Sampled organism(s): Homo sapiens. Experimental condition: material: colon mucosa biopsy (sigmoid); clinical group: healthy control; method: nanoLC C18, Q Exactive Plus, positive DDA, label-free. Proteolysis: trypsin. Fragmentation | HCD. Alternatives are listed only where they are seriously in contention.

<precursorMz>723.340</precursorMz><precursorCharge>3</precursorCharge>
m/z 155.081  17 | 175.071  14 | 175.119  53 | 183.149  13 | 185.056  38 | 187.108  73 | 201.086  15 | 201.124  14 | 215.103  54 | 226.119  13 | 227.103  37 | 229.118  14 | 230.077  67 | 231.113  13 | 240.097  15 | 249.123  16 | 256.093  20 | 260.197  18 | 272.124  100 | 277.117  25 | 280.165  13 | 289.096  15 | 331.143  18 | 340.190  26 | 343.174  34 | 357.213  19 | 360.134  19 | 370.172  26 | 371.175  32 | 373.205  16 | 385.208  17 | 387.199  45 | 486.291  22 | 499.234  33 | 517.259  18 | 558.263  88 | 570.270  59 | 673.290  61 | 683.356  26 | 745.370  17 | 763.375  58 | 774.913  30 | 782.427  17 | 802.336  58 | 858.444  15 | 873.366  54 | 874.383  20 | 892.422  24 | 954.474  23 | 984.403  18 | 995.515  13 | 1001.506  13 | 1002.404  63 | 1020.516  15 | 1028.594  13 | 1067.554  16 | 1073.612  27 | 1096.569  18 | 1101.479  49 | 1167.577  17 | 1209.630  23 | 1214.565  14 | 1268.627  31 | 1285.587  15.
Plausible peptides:
1) DVGLPLC[Carbamidomethyl]QALVEAEDGNPDR, 90%
Formula: C90H146N26O34S
From protein: Tetratricopeptide repeat protein 38 (TTC38, Q5R3I4)
Location: 374-393
Species: Homo sapiens
Matched peaks: [(175.119, "y1"), (187.108, "a2"), (201.086, "internal-EA"), (201.124, "internal-VE-28"), (215.103, "b2"), (229.118, "internal-VE"), (272.124, "b3"), (289.096, "internal-C[Carbamidomethyl]Q"), (357.213, "a4"), (360.134, "internal-C[Carbamidomethyl]QA"), (370.172, "y3-17"), (371.175, "internal-PLC[Carbamidomethyl]"), (385.208, "b4"), (387.199, "y3"), (499.234, "internal-PLC[Carbamidomethyl]Q"), (558.263, "y5"), (570.270, "internal-PLC[Carbamidomethyl]QA"), (673.290, "y6"), (683.356, "internal-PLC[Carbamidomethyl]QAL"), (802.336, "y7"), (873.366, "y8"), (892.422, "y16^2"), (954.474, "b9"), (984.403, "y9-18"), (1002.404, "y9"), (1067.554, "b10"), (1101.479, "y10"), (1214.565, "y11")]